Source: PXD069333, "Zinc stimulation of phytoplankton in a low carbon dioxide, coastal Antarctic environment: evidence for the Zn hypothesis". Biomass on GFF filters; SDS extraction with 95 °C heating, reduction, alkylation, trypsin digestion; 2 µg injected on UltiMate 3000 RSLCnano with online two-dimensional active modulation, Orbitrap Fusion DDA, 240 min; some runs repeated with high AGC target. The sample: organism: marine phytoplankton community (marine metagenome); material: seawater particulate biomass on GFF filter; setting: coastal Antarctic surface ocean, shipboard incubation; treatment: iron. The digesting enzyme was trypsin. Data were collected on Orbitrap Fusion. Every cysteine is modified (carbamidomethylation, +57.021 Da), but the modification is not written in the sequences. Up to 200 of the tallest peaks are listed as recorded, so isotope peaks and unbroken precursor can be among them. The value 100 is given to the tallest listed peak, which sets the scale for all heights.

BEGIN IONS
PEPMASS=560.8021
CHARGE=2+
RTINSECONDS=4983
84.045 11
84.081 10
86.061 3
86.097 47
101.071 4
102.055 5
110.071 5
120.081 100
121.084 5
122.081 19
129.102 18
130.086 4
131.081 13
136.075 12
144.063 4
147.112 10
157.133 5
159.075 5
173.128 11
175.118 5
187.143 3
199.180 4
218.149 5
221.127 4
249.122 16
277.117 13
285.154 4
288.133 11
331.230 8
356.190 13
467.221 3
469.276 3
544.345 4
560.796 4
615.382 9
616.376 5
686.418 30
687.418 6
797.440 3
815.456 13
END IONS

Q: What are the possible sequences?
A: GTFEAANVIAK, firm

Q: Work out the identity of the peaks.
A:
* 147.112 = y1
* 218.149 = y2
* 331.230 = y3
* 544.345 = y5
* 615.382 = y6
* 686.418 = y7
* 815.456 = y8
* 159.075 = b2
* 129.102 = y1-H2O
* 130.086 = y1-NH3
* 797.440 = y8-H2O
* 288.133 = b3-H2O
* 131.081 = a2
* 221.127 = int TF-CO
* 249.122 = int TF
* 277.117 = int FE
* 285.154 = int ANV
* 356.190 = int AANV
* 84.045 = immonium E-H2O
* 84.081 = immonium K-NH3
* 86.097 = immonium L/I
* 102.055 = immonium E
* 120.081 = immonium F
* 121.084 = immonium F isotope
* 687.418 = y7 isotope

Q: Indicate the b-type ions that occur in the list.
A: b2.

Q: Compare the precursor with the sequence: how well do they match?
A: Theory gives m/z 560.8035; the error is then -2.5 ppm.

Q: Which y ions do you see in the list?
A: y1, y2, y3, y5, y6, y7 and y8.